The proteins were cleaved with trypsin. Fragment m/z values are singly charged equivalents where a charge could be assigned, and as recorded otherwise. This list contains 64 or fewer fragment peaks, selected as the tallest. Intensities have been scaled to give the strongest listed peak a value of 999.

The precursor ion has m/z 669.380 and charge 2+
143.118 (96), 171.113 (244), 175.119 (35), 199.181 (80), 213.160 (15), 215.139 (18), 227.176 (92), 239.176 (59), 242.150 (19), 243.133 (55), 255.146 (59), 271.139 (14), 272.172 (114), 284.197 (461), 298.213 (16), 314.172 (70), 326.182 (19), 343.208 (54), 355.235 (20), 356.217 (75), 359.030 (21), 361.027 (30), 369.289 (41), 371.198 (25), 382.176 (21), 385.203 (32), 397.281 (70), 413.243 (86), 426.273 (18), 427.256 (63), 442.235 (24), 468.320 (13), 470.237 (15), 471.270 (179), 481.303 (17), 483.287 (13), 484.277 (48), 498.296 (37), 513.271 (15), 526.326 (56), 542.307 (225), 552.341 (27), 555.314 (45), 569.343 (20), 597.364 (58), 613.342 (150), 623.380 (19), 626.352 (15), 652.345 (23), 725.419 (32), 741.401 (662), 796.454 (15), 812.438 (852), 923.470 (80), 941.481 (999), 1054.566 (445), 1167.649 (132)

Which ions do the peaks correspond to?
175.119 = y1 +R; 272.172 = y2 +P; 343.208 = y3 +A; 471.270 = y5 +GA; 542.307 = y6 +A; 613.342 = y7 +A; 741.401 = y9 +AG; 812.438 = y10 +A; 941.481 = y11 +E; 1054.566 = y12 +L; 1167.649 = y13 +L; 171.113 = b2 +AV; 284.197 = b3 +L; 397.281 = b4 +L; 526.326 = b5 +E; 597.364 = b6 +A; 725.419 = b8 +AG; 796.454 = b9 +A; 255.146 = y2-NH3; 326.182 = y3-NH3; 923.470 = y11-H2O; 143.118 = a2; 369.289 = a4; 199.181 = int. LL-CO; 213.160 = int. VL; 215.139 = int. LE-CO; 227.176 = int. LL; 243.133 = int. LE; 271.139 = int. AAGA; 314.172 = int. LEA; 356.217 = int. LLE; 427.256 = int. LLEA

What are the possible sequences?
AVLLEAAGAAGAAPR - 99%

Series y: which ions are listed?
y1, y2, y3, y5, y6, y7, y9, y10, y11, y12 and y13.